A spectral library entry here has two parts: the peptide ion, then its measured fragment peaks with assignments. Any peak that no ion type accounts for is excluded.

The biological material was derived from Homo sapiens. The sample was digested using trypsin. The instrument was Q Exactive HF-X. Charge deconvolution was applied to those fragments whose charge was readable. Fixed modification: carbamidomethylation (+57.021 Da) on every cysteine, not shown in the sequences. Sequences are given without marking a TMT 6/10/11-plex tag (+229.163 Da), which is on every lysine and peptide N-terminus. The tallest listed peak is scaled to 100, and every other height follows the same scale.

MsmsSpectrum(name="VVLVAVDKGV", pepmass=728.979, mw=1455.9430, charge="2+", mass=np.array([230.17, 301.24, 329.24, 400.31, 428.31, 532.37, 541.39, 640.46, 647.39, 711.50, 746.46, 810.57, 817.50, 916.57, 925.59, 1029.65, 1128.72, 1456.95]), RelativeIntensity=np.array([100, 18, 31, 4, 24, 22, 25, 13, 8, 12, 6, 4, 12, 8, 6, 10, 14, 55]), label=["cleaved tag", "a1", "b1", "a2", "b2", "y3", "b3", "b4", "y4", "b5", "y5", "b6", "y6", "y7", "b7", "y8", "y9", "p"])
Confidence: 0.99

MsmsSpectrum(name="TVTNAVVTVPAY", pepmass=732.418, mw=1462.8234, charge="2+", mass=np.array([136.08, 182.08, 230.17, 253.12, 331.22, 350.17, 430.29, 531.33, 627.37, 645.38, 688.42, 716.41, 787.49, 798.45, 815.48, 914.55, 997.59, 1015.60, 1096.66]), RelativeIntensity=np.array([6, 5, 27, 12, 6, 34, 12, 8, 9, 35, 11, 100, 6, 3, 51, 17, 27, 8, 2]), label=["Imm-Y", "y1", "cleaved tag", "y2", "b1", "y3", "b2", "b3", "b4-H2O", "b4", "a5", "b5", "a6", "b6-NH3", "b6", "b7", "b8-H2O", "b8", "b9-H2O"])
Confidence: 0.99

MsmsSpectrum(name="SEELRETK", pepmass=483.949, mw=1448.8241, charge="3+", mass=np.array([102.05, 112.09, 230.17, 317.20, 376.28, 418.25, 446.24, 477.32, 575.29, 588.36, 606.37, 688.38, 745.44, 827.45, 844.47, 875.55, 1004.59, 1449.83]), RelativeIntensity=np.array([7, 7, 50, 4, 31, 4, 16, 16, 31, 4, 14, 6, 9, 3, 5, 37, 4, 100]), label=["Imm-E", "Imm-R-NH3", "cleaved tag", "b1", "y1", "a2", "b2", "y2", "b3", "y3-H2O", "y3", "b4", "y4-NH3", "b5-NH3", "b5", "y5", "y6", "p"])
Confidence: 0.99

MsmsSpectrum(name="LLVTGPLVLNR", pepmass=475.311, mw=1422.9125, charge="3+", mass=np.array([175.12, 230.17, 272.14, 289.16, 315.26, 343.25, 402.25, 456.34, 501.32, 555.41, 614.40, 638.44, 656.46, 694.42, 711.45, 713.48]), RelativeIntensity=np.array([24, 99, 11, 7, 12, 58, 28, 100, 39, 27, 30, 12, 9, 13, 12, 10]), label=["y1", "cleaved tag", "y2-NH3", "y2", "a1", "b1", "y3", "b2", "y4", "b3", "y5", "b4-H2O", "b4", "y6-NH3", "y6", "b5"])
Confidence: 0.99